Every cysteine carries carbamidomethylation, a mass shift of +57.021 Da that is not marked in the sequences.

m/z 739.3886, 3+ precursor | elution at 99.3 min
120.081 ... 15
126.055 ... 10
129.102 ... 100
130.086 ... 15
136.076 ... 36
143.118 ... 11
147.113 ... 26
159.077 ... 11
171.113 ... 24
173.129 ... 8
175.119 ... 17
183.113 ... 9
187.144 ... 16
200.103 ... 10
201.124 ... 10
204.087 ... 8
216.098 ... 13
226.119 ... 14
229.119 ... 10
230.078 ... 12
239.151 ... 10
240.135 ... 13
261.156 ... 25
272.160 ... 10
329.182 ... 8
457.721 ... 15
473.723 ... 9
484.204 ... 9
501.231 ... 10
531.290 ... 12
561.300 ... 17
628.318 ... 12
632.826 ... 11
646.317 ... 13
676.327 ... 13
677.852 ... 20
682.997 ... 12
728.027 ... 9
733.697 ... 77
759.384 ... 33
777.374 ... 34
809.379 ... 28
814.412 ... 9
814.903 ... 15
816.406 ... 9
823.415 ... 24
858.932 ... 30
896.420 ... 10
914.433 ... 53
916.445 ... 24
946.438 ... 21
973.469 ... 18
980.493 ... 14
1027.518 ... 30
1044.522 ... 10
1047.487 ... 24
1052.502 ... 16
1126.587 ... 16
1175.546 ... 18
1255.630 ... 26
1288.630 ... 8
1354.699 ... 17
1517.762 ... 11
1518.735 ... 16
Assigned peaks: 175.12 y1 +R | 531.29 y4 +EVQ | 646.32 y5 +D | 809.38 y6 +Y | 946.44 y7 +H | 473.72 y7 2+ | 1047.49 y8 +T | 1175.55 y9 +Q | 1288.63 y10 +I | 816.41 y13 2+ +LTE | 980.49 y16 2+ +SLQ | 1044.52 y17 2+ +Q | 239.15 b2-H2O | 240.14 b2-NH3 | 120.08 b2-H2O 2+ | 329.18 internal QSL | 136.08 imm(Y)
Proposed peptide: KQSLQLTEIQTHYDEVQR
Confidence in the match: 0.99
Competing matches: -
Calculated monoisotopic mass: 2215.1233 Da; Error: +9.3 ppm; Intensity explained: 22%; Order taken from the database: S3-Q5, L6-E8, E15-Q17

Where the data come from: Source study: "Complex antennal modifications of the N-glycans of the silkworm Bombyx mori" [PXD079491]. The specimen is from Bombyx mori. Sample conditions: extract: HILIC glycopeptide enrichment, trypsin in-solution digest. Protease used: trypsin. Fragmentation: HCD; instrument: Q Exactive HF.